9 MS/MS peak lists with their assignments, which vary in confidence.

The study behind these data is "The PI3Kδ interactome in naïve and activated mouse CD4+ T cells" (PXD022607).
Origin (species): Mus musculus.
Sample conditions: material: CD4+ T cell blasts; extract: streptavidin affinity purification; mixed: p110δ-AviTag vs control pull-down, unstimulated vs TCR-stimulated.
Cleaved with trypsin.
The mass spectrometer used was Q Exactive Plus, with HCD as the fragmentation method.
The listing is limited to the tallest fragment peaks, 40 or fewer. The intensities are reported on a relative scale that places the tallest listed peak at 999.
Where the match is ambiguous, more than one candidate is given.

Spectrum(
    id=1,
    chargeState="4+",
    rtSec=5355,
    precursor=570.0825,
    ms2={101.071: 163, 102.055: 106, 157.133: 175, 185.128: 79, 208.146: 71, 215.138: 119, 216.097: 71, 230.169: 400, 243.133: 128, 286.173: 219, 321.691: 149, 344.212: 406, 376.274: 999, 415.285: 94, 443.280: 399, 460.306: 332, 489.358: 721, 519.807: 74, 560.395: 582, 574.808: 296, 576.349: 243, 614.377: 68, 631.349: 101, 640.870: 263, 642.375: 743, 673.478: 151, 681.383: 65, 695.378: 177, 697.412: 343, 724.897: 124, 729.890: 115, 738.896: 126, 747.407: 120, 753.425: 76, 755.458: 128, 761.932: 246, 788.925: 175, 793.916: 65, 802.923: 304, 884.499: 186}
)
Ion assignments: -
ID: not identified

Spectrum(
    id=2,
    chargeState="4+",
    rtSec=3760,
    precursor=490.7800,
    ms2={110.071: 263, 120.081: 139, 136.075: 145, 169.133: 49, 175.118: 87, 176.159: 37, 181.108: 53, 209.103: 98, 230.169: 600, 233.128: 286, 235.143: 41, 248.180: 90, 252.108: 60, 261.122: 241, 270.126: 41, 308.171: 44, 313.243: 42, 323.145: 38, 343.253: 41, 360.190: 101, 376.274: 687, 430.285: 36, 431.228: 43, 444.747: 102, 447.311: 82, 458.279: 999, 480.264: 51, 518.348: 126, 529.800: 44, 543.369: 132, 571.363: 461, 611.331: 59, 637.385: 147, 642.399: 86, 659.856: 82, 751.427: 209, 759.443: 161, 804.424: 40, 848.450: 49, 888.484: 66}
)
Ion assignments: 376.274 = y1+ +K(tmt) | 637.385 = y3+ +FN | 751.427 = y4+ +N | 888.484 = y5+ +H | 444.747 = y5++ | 480.264 = y6++ +A | 529.800 = y7++ +V | 611.331 = y8++ +Y | 659.856 = y9++ +P | 458.279 = b1+ +(tmt)-K(succ) | 571.363 = b2+ +I | 642.399 = b3+ +A | 430.285 = a1+ | 543.369 = a2+ | 181.108 = internal AH-CO | 209.103 = internal AH | 233.128 = internal PY-CO | 252.108 = internal HN | 261.122 = internal PY | 308.171 = internal VAH | 323.145 = internal AHN | 360.190 = internal PYV | 431.228 = internal APYV | 110.071 = imm(H) | 120.081 = imm(F) | 136.075 = imm(Y) | 230.169 = tag ion
ID: (tmt)-K(succ)IAPYVAHNFNK(tmt) - 90%

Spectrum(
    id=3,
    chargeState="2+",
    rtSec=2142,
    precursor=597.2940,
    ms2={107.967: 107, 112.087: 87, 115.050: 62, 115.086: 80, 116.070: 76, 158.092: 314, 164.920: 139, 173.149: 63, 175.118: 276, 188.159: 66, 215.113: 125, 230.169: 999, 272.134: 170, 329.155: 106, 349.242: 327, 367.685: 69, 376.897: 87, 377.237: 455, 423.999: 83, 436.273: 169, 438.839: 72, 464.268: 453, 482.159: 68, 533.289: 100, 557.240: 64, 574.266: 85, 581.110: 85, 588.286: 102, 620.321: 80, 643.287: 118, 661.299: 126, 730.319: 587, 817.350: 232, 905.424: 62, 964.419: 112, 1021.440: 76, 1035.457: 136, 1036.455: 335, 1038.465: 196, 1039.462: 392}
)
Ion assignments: 175.118 = y1+ +R | 574.266 = y8+ | 661.299 = y9+ +S | 730.319 = y10+ +S(-h2o) | 817.350 = y11+ +S | 377.237 = b1+ +(tmt)-F | 464.268 = b2+ +S | 533.289 = b3+ +S(-h2o) | 620.321 = b4+ +S | 905.424 = b9+ | 158.092 = y1-NH3+ | 215.113 = y2-NH3+ | 272.134 = y3-NH3+ | 329.155 = y4-NH3+ | 557.240 = y8-NH3+ | 643.287 = y9-H2O+ | 349.242 = a1+ | 436.273 = a2+ | 588.286 = precursor-H2O++ | 115.050 = internal GG | 112.087 = imm(R-NH3) | 230.169 = tag ion
ID: (tmt)-FSS(-h2o)SGGGGGGGR - 65%; else (tmt)-FSSS(-h2o)GGGGGGGR - 25%
Same sequence; the site is what is uncertain.

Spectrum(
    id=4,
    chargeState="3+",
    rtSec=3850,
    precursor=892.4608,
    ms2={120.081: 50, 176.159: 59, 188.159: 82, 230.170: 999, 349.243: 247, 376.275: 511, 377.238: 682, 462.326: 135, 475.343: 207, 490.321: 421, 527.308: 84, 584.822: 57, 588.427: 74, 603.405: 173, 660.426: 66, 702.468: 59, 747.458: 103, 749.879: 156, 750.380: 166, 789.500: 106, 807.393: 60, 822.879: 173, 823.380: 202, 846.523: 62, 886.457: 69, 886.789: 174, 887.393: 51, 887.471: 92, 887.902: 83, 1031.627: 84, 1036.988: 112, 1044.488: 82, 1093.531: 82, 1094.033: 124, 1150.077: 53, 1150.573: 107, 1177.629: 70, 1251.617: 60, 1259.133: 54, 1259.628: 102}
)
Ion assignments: 376.275 = y1+ +K(tmt) | 475.343 = y2+ +V | 588.427 = y3+ +L | 702.468 = y4+ +N | 789.500 = y5+ +S | 1031.627 = y7+ +EI | 584.822 = y8++ +D(na) | 749.879 = y11++ +NSE | 807.393 = y12++ +D | 1036.988 = y17++ | 1093.531 = y18++ +I | 1150.077 = y19++ +I | 377.238 = b1+ +(tmt)-F | 490.321 = b2+ +I | 603.405 = b3+ +I | 660.426 = b4+ +G | 747.458 = b5+ +S | 846.523 = b6+ +V | 1177.629 = b9+ +SED | 349.243 = a1+ | 462.326 = a2+ | 886.457 = precursor-H2O+++ | 886.789 = precursor-NH3+++ | 120.081 = imm(F) | 230.170 = tag ion | 750.380 = y11++ isotope | 1094.033 = y18++ isotope | 1150.573 = y19++ isotope
ID: (tmt)-FIIGSVSEDNSEDEISNLVK(tmt) with a sodium ion in place of a proton (+21.982 Da); the site is not settled - 90%

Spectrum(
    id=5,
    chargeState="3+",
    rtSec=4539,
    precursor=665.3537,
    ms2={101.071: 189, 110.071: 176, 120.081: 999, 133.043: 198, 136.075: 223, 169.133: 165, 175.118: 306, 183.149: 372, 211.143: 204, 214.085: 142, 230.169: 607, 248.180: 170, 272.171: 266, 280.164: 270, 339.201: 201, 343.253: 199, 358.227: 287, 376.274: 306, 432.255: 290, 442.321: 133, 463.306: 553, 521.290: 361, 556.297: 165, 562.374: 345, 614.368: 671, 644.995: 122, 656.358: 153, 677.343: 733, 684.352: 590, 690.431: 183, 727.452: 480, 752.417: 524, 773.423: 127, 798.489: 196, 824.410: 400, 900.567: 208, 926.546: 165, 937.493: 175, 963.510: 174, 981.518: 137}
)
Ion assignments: 175.118 = y1+ +R | 432.255 = y4+ +GLS | 343.253 = b1+ +(tmt)-I | 442.321 = b2+ +V | 614.368 = b4+ +GD | 727.452 = b5+ +L | 798.489 = b6+ +A | 926.546 = b7+ +Q | 101.071 = imm(Q) | 120.081 = imm(F) | 230.169 = tag ion
ID: (tmt)-IVGDLAQFM(ox)VQN(deam)GLSR - 75%; else (tmt)-IVGDLAQFM(ox)VQNGLSR via the M+1 peak - 15%

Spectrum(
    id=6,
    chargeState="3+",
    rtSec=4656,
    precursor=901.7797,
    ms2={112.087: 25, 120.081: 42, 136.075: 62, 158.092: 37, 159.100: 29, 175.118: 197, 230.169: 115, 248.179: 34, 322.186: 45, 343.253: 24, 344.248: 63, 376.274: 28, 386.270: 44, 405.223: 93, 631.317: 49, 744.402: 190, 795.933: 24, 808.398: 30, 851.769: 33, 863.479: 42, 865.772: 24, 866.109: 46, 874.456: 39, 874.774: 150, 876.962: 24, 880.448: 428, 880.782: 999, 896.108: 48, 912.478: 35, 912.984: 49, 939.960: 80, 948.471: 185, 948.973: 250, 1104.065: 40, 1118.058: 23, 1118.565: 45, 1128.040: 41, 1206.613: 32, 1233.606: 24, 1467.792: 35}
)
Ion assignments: 175.118 = y1+ +R | 322.186 = y2+ +F | 808.398 = y6+ | 386.270 = b1+ +(tmt)-R | 948.471 = b14++ | 1118.058 = b17++ +IPE | 158.092 = y1-NH3+ | 405.223 = y3-CH4SO+ | 631.317 = y5-CH4SO+ | 744.402 = y6-CH4SO+ | 939.960 = b14-NH3++ | 880.448 = precursor-CH4SO+++ | 896.108 = precursor-NH3+++ | 112.087 = imm(R-NH3) | 120.081 = imm(F) | 136.075 = imm(Y) | 230.169 = tag ion | 880.782 = precursor-CH4SO+++ isotope | 948.973 = b14++ isotope | 1118.565 = b17++ isotope
ID: (tmt)-RFQAQSLGTTYIYDIPEM(ox)FR + a sodium ion in place of a proton (+21.982 Da) (site open) - 40%

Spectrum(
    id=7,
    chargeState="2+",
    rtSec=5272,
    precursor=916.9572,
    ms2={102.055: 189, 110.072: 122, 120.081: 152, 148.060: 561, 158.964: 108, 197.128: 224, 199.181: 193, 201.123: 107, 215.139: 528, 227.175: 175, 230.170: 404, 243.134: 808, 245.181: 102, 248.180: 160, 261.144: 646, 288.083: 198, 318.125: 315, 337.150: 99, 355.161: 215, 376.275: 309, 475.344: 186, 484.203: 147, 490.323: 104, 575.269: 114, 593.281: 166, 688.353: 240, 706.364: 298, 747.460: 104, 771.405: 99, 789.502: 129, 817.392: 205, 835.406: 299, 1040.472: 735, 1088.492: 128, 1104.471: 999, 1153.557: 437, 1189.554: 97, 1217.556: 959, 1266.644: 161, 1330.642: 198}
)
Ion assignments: 148.060 = y1+ +E | 261.144 = y2+ +I | 593.281 = b3+ +(tmt)-DM(ox)T | 706.364 = b4+ +L | 835.406 = b5+ +E | 1104.471 = b8+ +GD(-h2o)D | 1217.556 = b9+ +L | 1330.642 = b10+ +I | 243.134 = y2-H2O+ | 575.269 = b3-H2O+ | 688.353 = b4-H2O+ | 771.405 = b5-CH4SO+ | 817.392 = b5-H2O+ | 1040.472 = b8-CH4SO+ | 1153.557 = b9-CH4SO+ | 1266.644 = b10-CH4SO+ | 1189.554 = a9+ | 197.128 = internal TL-H2O | 199.181 = internal LI-CO | 215.139 = internal TL | 227.175 = internal LI | 102.055 = imm(E) | 230.170 = tag ion
ID: (tmt)-DM(ox)TLEGD(-h2o)DLILEIE - 40%; else (tmt)-DM(ox)TLEGDD(-h2o)LILEIE - 40%; else (tmt)-DM(ox)TLE(-h2o)GDDLILEIE - 10%
Same sequence; the site is what is uncertain.

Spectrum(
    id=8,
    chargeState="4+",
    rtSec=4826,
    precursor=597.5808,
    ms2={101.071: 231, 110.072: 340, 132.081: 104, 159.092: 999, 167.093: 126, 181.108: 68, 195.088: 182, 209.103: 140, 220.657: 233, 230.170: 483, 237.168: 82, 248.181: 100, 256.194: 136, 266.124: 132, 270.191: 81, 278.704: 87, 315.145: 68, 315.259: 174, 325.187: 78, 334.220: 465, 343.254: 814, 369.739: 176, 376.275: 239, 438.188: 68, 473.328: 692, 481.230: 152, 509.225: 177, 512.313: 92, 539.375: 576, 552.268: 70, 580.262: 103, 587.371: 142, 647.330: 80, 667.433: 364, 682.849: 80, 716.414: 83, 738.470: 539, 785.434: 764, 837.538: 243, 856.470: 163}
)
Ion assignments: 376.275 = y1+ +K(tmt) | 473.328 = y2+ +P | 237.168 = y2++ | 587.371 = y3+ +N | 716.414 = y4+ +E | 785.434 = y5+ +S(-h2o) | 856.470 = y6+ +A | 647.330 = y10++ | 682.849 = y11++ +A | 343.254 = b1+ +(tmt)-I | 539.375 = b3+ +PV | 667.433 = b4+ +Q | 738.470 = b5+ +A | 837.538 = b6+ +V | 315.259 = a1+ | 167.093 = internal GH-CO | 181.108 = internal HA-CO | 195.088 = internal GH | 209.103 = internal HA | 266.124 = internal GHA | 315.145 = internal WAG | 325.187 = internal PVQ | 438.188 = internal GWGH | 101.071 = imm(Q) | 110.072 = imm(H) | 159.092 = imm(W) | 230.170 = tag ion
ID: (tmt)-IPVQAVWAGWGHAS(-h2o)ENPK(tmt) - 90%

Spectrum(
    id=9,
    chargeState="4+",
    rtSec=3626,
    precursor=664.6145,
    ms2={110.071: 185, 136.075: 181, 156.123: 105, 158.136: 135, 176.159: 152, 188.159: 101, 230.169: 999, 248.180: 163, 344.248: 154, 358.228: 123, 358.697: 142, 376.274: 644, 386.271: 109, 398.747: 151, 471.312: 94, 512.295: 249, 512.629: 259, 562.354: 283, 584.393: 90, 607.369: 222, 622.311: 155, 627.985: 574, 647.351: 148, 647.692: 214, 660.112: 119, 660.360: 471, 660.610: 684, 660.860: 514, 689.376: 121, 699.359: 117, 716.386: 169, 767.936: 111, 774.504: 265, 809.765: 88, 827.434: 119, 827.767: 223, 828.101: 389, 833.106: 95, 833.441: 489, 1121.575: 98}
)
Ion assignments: 376.274 = y1+ +K(tmt) | 562.354 = y2+ +W | 774.504 = y4+ +LV | 767.936 = y8++ | 512.295 = y8+++ | 647.351 = y11+++ +LYE | 386.271 = b1+ +(tmt)-R | 716.386 = b5+ | 358.697 = b5++ | 1121.575 = b8+ +LYE | 627.985 = b12+++ | 699.359 = b5-NH3+ | 660.112 = precursor-H2O++++ | 660.360 = precursor-NH3++++ | 110.071 = imm(H) | 136.075 = imm(Y) | 230.169 = tag ion | 512.629 = y8+++ isotope | 647.692 = y11+++ isotope | 660.610 = precursor-NH3++++ isotope | 660.860 = precursor-NH3++++ 2nd isotope
ID: (tmt)-RGSGELYEHEK(tmt)DLVWK(tmt) with a sodium ion in place of a proton (+21.982 Da) (unlocalised) - 40%